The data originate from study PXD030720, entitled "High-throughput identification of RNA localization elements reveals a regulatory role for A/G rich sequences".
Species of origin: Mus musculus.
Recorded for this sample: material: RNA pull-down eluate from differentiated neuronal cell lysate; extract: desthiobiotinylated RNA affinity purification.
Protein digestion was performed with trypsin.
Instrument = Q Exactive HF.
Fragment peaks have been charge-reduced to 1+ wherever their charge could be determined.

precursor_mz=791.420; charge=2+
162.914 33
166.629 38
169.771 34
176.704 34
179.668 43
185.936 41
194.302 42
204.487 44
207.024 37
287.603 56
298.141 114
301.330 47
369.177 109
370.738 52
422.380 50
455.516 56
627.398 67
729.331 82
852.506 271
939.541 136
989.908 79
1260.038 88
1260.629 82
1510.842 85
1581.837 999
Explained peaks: 298.141 b3-H2O; 369.177 b4-H2O; 627.398 y6; 852.506 y8; 939.541 y9; 1581.837 parent
Suggested sequence: [Acetyl]-ATTAQQSPQPVAGKR
Confidence: about even
Other candidates: -
Neutral mass: 1580.825 Da